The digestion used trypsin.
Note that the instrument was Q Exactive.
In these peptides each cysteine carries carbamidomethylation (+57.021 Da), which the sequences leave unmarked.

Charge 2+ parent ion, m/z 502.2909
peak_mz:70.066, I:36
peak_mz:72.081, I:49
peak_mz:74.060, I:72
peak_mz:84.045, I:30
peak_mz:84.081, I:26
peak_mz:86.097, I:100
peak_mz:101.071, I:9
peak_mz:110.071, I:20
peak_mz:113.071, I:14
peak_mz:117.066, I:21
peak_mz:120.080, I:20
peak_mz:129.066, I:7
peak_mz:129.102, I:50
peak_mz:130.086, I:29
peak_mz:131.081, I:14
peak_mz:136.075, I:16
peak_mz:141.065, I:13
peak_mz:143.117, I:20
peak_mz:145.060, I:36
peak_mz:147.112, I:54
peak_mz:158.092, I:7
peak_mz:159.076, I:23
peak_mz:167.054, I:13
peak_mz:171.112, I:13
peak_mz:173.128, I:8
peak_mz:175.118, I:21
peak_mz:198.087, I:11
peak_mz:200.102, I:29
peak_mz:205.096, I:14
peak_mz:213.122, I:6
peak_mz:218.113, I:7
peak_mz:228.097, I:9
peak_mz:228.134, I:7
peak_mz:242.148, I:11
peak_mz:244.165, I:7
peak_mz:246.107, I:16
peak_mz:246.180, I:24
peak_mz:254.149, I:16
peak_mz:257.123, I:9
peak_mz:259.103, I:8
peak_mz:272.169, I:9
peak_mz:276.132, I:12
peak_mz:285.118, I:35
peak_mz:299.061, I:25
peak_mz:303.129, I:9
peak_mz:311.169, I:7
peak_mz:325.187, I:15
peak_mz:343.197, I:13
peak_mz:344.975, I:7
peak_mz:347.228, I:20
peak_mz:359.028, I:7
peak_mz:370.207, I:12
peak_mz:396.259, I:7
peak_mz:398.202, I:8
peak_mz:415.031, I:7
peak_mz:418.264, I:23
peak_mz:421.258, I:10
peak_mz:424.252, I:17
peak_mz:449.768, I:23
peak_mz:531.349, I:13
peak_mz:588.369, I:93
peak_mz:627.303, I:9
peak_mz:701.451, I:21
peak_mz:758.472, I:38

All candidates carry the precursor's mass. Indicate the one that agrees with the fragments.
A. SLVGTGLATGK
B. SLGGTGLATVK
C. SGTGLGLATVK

Answer: C
The b and y ions that match come to 1 for A, 6 for B and 11 for C.

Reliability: 99%
Peak annotations:
- y1 +K, 147.112
- y2 +V, 246.180
- y3 +T, 347.228
- y4 +A, 418.264
- y5 +L, 531.349
- y6 +G, 588.369
- y7 +L, 701.451
- y8 +G, 758.472
- b2 +SG, 145.060
- b3 +T, 246.107
- b4 +G, 303.129
- y1-H2O, 129.102
- y1-NH3, 130.086
- y9-H2O++, 421.258
- y10-H2O++, 449.768
- b3-H2O, 228.097
- b4-H2O, 285.118
- b5-H2O, 398.202
- a2, 117.066
- a3, 218.113
- int GT-CO, 131.081
- int GT-H2O, 141.065
- int GL-CO, 143.117
- int GT, 159.076
- int GL, 171.112
- int GLG, 228.134
- int GLA, 242.148
- int GLAT, 343.197
- imm V, 72.081
- imm T, 74.060
- imm K-NH3, 84.081
- imm L/I, 86.097